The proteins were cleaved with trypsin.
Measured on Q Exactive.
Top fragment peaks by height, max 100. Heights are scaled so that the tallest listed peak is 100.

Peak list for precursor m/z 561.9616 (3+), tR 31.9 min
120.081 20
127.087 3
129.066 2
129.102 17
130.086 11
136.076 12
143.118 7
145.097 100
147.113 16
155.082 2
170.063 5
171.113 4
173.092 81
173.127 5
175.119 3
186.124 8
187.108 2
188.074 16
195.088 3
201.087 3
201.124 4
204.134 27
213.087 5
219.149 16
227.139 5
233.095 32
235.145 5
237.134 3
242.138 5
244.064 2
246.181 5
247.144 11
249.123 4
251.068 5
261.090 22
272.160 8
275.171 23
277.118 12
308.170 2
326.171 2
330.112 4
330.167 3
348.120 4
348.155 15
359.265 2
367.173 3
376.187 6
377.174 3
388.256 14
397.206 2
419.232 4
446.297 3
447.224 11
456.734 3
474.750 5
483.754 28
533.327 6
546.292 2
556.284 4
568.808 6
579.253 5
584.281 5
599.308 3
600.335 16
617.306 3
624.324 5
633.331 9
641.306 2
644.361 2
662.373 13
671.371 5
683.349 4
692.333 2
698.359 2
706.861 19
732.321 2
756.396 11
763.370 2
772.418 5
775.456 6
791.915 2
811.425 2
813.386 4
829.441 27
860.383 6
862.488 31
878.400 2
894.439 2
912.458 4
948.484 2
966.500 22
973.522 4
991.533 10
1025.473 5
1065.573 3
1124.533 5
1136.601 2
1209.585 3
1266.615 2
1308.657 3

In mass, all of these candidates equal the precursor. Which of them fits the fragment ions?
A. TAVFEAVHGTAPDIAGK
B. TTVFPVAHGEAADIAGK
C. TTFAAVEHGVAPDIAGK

Option A, TAVFEAVHGTAPDIAGK.

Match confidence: 0.99
What each peak is: 147.113 is y1 | 204.134 is y2 | 275.171 is y3 | 388.256 is y4 | 600.335 is y6 | 671.371 is y7 | 772.418 is y8 | 829.441 is y9 | 966.500 is y10 | 483.754 is y10^2 | 1065.573 is y11 | 1136.601 is y12 | 568.808 is y12^2 | 633.331 is y13^2 | 706.861 is y14^2 | 756.396 is y15^2 | 791.915 is y16^2 | 173.092 is b2 | 272.160 is b3 | 419.232 is b4 | 912.458 is b9 | 456.734 is b9^2 | 129.102 is y1-H2O | 130.086 is y1-NH3 | 186.124 is y2-H2O | 187.108 is y2-NH3 | 811.425 is y9-H2O | 948.484 is y10-H2O | 474.750 is y10-H2O^2 | 624.324 is y13-H2O^2 | 155.082 is b2-H2O | 894.439 is b9-H2O | 145.097 is a2 | 556.284 is p-NH3^3 | 129.066 is internal AG | 143.118 is internal AV-CO | 171.113 is internal AV | 195.088 is internal HG | 201.087 is internal EA | 213.087 is internal PD | 219.149 is internal VF-CO | 237.134 is internal VH | 247.144 is internal VF | 249.123 is internal FE-CO | 277.118 is internal FE | 308.170 is internal AVH | 326.171 is internal PDI | 348.155 is internal FEA | 367.173 is internal HGTA | 376.187 is internal VFE | 397.206 is internal APDI | 447.224 is internal AVFE | 120.081 is immonium F
Likely co-fragmented peptide: MESLESSLVK/2 at m/z 561.79, with 246.181 is y2 | 261.090 is b2 | 348.120 is b3 | 359.265 is y3 | 446.297 is y4 | 533.327 is y5 | 662.373 is y6 | 775.456 is y7 | 862.488 is y8 | 991.533 is y9